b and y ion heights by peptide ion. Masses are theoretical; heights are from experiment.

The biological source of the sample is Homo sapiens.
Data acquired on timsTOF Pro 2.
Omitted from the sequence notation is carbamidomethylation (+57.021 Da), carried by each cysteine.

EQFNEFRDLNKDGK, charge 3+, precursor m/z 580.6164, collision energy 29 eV
	258.108 [50] b2
	319.161 [64] y3
	473.259 [52] y8^2
	546.793 [68] y9^2
	611.315 [43] y10^2
	668.336 [100] y11^2
	741.870 [45] y12^2

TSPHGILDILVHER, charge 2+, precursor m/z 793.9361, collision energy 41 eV
	423.199 [44] b4
	441.220 [46] y3
	480.220 [30] b5
	540.289 [54] y4
	593.304 [42] b6
	653.373 [38] y5
	706.388 [44] b7
	766.457 [40] y6
	881.484 [100] y7
	934.499 [32] b9
	994.568 [28] y8
	1164.674 [23] y10
	1283.711 [43] b12
	1301.732 [42] y11

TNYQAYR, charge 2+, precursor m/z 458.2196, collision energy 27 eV
	379.161 [64] b3
	409.219 [48] y3
	537.278 [76] y4
	700.341 [100] y5
	814.384 [73] y6

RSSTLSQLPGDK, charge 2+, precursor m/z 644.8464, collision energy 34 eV
	416.214 [72] y4
	432.220 [100] b4
	529.298 [72] y5
	545.304 [36] b5
	760.395 [80] b7
	873.479 [64] b8

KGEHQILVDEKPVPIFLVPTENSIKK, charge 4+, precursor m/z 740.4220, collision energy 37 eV
	458.759 [59] y8^2
	508.293 [12] y9^2
	687.872 [46] b12^2
	693.368 [54] b6
	806.452 [78] b7
	905.520 [78] b8
	916.009 [100] b16^2
	916.510 [87] y8
	972.551 [68] b17^2
	1020.547 [69] b9
	1022.086 [72] b18^2
	1128.662 [51] y10
	1275.731 [77] y11

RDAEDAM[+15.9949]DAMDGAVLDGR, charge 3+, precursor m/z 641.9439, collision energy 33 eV
	403.161 [64] b7^2
	460.251 [32] y4
	460.674 [72] b8^2
	467.227 [80] y9^2
	472.215 [54] b4
	496.193 [100] b9^2
	559.320 [38] y5
	587.242 [53] b5
	619.227 [53] b11^2
	630.357 [85] y6
	658.279 [39] b6
	687.378 [65] y7
	802.405 [36] y8
	805.315 [22] b7
	920.341 [28] b8
	933.446 [53] y9
	991.379 [33] b9
	1004.483 [27] y10
	1119.510 [20] y11
	1294.467 [14] b12
	1365.505 [34] b13

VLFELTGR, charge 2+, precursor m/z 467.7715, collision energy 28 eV
	333.188 [3] y3
	360.228 [28] b3
	446.272 [77] y4
	489.271 [30] b4
	575.315 [100] y5
	722.383 [100] y6
	835.467 [38] y7

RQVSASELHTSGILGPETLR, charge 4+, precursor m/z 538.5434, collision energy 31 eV
	308.177 [46] y5^2
	389.251 [62] y3
	436.235 [31] b8^2
	518.293 [45] y4
	555.289 [48] b10^2
	598.805 [48] b11^2
	615.346 [58] y5
	627.315 [63] b12^2
	672.367 [100] y6
	683.857 [60] b13^2
	740.399 [59] b14^2
	758.379 [29] b7
	768.910 [39] b15^2
	785.452 [37] y7
	817.436 [29] b16^2
	871.463 [29] b8
	1008.522 [30] b9

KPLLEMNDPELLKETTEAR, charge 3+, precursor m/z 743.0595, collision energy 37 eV
	246.156 [80] y2
	375.199 [42] y3
	452.323 [40] b4
	577.294 [100] y5
	584.289 [84] b10^2
	640.831 [42] b11^2
	643.851 [47] y11^2
	706.337 [33] y6
	712.406 [47] b6
	825.942 [62] b14^2
	834.432 [60] y7
	888.428 [71] y15^2
	941.476 [43] b8
	944.970 [97] y16^2
	947.516 [35] y8
	991.511 [10] b17^2
	1001.512 [47] y17^2
	1050.038 [64] y18^2
	1167.571 [32] b10
	1280.656 [29] b11

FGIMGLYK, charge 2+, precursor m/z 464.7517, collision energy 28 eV
	310.176 [64] y2
	480.282 [62] y4
	611.322 [100] y5
	724.406 [77] y6
	781.428 [100] y7

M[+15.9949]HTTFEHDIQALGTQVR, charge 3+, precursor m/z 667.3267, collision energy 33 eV
	402.246 [39] y3
	487.197 [43] b4
	503.294 [61] y4
	508.201 [59] b8^2
	560.315 [27] y5
	564.743 [100] b9^2
	619.336 [87] y11^2
	628.772 [50] b10^2
	664.290 [35] b11^2
	673.399 [90] y6
	683.857 [42] y12^2
	720.832 [49] b12^2
	744.436 [53] y7
	763.308 [44] b6
	807.915 [42] y14^2
	858.439 [41] y15^2
	872.495 [44] y8
	926.969 [60] y16^2
	985.579 [28] y9
	1015.394 [21] b8
	1100.606 [13] y10
	1128.478 [23] b9

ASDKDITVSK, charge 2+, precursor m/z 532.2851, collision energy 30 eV
	434.261 [100] y4
	547.345 [77] y5
	662.372 [83] y6
	790.467 [41] y7
	830.425 [81] b8
	992.526 [66] y9

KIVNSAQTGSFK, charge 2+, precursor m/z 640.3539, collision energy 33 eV
	341.255 [59] b3
	381.213 [50] y3
	438.235 [25] y4
	539.282 [42] y5
	542.330 [48] b5
	667.341 [48] y6
	738.378 [45] y7
	825.410 [20] y8
	842.473 [51] b8
	939.453 [94] y9
	986.527 [50] b10
	1038.521 [100] y10
	1133.595 [25] b11
	1151.605 [36] y11